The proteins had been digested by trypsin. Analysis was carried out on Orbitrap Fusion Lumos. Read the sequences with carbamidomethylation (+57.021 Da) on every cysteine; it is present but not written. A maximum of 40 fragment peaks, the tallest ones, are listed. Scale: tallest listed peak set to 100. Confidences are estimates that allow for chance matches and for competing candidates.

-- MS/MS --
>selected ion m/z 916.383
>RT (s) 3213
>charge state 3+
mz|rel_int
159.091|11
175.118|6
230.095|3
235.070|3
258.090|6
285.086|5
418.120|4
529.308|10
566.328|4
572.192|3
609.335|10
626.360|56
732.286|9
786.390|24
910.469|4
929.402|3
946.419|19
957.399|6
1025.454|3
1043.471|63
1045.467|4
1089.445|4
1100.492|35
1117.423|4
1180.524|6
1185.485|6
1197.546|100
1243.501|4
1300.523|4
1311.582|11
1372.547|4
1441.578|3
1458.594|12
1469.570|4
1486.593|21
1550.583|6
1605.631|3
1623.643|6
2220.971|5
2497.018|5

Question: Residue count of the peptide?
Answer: Residues: 24.

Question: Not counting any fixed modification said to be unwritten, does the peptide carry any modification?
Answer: Yes. To be listed: oxidation on M10.

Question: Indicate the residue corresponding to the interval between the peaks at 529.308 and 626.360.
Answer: The gap comes to 97.052. The residue that fits is proline (P), residue mass 97.053.

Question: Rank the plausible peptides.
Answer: WDCGGRPQCM(ox)ATNPGPCCPPSVAR
Certainty: confident, 99%

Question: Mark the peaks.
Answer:
159.091	imm. W
175.118	y1
230.095	internal-PC-CO
258.090	internal-PC
418.120	internal-PCC
529.308	y5
572.192	internal-PGPCC
609.335	y6-NH3
626.360	y6
732.286	b6
786.390	y7
929.402	y8-NH3
946.419	y8
957.399	b8
1025.454	y9-H2O
1043.471	y9
1100.492	y10
1117.423	b9
1180.524	y11-NH3
1197.546	y11
1311.582	y12
1372.547	b12-CH4SO
1486.593	b13-CH4SO
1550.583	b13

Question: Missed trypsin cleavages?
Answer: Missed sites: 0.

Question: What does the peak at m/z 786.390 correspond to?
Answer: m/z 786.390 is y7: the last 7 residues (CPPSVAR), charge 1+.

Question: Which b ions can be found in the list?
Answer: b6, b8, b9 and b13.

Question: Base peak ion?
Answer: Peak m/z 1197.546 -> y11: the last 11 residues (PGPCCPPSVAR), charge 1+.